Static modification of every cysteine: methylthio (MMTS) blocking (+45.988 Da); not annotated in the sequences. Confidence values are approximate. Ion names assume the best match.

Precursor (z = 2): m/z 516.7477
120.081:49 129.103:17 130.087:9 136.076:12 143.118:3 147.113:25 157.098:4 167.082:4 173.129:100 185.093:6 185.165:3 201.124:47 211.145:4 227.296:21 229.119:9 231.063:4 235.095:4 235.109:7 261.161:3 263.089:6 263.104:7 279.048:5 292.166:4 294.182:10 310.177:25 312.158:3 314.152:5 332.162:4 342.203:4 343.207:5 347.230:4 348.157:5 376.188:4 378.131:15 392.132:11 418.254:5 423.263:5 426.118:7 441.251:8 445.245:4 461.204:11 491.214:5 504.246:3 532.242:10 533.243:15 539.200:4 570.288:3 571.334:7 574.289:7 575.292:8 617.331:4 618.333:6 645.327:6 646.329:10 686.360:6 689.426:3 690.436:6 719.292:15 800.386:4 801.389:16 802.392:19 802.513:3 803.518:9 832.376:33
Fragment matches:
147.113: y1 +K
294.182: y2 +F
441.251: y3 +F
570.288: y4 +E
719.292: y5 +C
832.376: y6 +L
201.124: b2 +SI
129.103: y1-H2O
130.087: y1-NH3
173.129: a2
235.095: int(LC-CO)
263.089: int(LC)
279.048: int(CE)
392.132: int(LCE)
426.118: int(CEF)
539.200: int(LCEF)
120.081: Imm-F
Candidate peptides: {"SILCEFFK": 0.99}
Monoisotopic mass: 1031.4820 Da
Share of listed intensity explained: 51%
Cleavages seen: 6 of 7
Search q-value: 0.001

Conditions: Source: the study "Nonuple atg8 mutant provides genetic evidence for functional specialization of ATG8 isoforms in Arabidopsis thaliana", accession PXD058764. The biological material was derived from Arabidopsis thaliana. Sample details: strain: Col-0; material: seedlings, 7-day-old; extract: streptavidin pull-down of biotinylated proteins, on-bead trypsin digest. Proteolysis was carried out with trypsin. Spectra from Orbitrap Exploris 480, fragmentation method HCD.